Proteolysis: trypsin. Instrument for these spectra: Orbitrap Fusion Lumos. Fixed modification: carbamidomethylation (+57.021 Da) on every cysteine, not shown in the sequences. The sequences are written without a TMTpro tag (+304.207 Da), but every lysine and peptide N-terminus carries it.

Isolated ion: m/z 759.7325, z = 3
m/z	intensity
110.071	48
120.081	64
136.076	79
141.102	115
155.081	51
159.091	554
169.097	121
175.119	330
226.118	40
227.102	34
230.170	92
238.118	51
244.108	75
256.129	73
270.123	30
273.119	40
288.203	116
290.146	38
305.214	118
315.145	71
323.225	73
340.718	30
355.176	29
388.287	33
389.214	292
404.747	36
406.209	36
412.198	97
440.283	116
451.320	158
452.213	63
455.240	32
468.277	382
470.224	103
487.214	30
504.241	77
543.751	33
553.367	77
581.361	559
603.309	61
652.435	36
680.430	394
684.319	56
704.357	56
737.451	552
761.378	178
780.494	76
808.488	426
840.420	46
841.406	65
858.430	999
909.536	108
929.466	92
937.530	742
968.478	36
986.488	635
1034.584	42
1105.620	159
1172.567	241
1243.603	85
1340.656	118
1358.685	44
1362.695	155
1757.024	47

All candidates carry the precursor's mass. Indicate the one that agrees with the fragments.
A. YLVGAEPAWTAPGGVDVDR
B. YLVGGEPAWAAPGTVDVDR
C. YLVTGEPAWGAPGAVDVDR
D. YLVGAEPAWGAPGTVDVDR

D fits best.

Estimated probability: 99%
Assignments:
136.076 immonium Y
141.102 internal PA-CO
155.081 internal PG
159.091 immonium W
169.097 internal PA
175.119 y1
226.118 internal GAP
227.102 internal EP
238.118 internal PGT-H2O
244.108 y4-NH3++
256.129 internal PGT
273.119 y2-NH3
290.146 y2
305.214 cleaved tag
315.145 internal AWG
355.176 internal PAW
389.214 y3
412.198 internal PAWG
440.283 a1
468.277 b1
470.224 internal PGTVD
487.214 y4-NH3
504.241 y4
553.367 a2
581.361 b2
603.309 y5
652.435 a3
680.430 b3
704.357 y6
737.451 b4
761.378 y7
780.494 a5
808.488 b5
840.420 y8-H2O
841.406 y8-NH3
858.430 y8
909.536 a6
929.466 y9
937.530 b6
968.478 y10-H2O
986.488 y10
1034.584 b7
1105.620 b8
1172.567 y11
1243.603 y12
1340.656 y13